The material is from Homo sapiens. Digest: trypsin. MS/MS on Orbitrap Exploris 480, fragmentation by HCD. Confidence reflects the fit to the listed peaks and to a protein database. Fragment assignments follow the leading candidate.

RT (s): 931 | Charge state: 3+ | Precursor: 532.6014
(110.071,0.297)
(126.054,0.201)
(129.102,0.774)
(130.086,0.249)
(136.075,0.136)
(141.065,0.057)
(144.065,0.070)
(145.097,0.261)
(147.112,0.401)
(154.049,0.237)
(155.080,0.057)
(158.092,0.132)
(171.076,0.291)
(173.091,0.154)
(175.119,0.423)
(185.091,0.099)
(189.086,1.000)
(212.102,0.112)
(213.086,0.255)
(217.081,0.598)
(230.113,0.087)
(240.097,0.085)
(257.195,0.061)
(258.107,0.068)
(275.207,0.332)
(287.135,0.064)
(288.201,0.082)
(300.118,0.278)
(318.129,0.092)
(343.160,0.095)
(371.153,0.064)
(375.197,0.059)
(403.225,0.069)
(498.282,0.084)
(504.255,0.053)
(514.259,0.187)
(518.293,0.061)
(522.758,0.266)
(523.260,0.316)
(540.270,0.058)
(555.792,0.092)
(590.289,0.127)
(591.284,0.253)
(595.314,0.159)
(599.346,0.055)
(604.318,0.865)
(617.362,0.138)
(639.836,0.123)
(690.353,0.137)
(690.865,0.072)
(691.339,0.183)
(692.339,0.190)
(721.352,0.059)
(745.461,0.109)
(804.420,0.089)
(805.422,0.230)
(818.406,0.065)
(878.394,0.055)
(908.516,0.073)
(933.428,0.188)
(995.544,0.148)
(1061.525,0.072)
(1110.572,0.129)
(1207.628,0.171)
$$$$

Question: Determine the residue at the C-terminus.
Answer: That is lysine (K).

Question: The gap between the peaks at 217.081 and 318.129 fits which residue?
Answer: gap=101.048; residue=threonine (T); residue mass=101.048

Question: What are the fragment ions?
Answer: y1 = 147.112 | y2 = 275.207 | y4 = 518.293 | y5 = 617.362 | y6 = 745.461 | y7 = 908.516 | y8 = 995.544 | y8²⁺ = 498.282 | y9 = 1110.572 | y9²⁺ = 555.792 | y10 = 1207.628 | y10²⁺ = 604.318 | y11²⁺ = 639.836 | y12²⁺ = 690.353 | b2 = 217.081 | b3 = 318.129 | y1-H2O = 129.102 | y1-NH3 = 130.086 | y2-H2O = 257.195 | y5-H2O = 599.346 | y10-H2O²⁺ = 595.314 | b3-H2O = 300.118 | b4-H2O = 371.153 | a2 = 189.086 | int(TA-CO) = 145.097 | int(TA-H2O) = 155.080 | int(TA) = 173.091 | int(PD-CO) = 185.091 | int(PD) = 213.086 | int(VQD) = 343.160 | imm(Y) = 136.075

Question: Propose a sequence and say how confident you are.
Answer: SETAPDSYKVQDKK
Probability correct: 99%
Another precursor seems to contribute: QELTSQAER, charge 2, m/z 531.26; its peaks: y1 = 175.119 | b2 = 258.107 | y3 = 375.197 | y5 = 590.289 | y6 = 691.339 | y7 = 804.420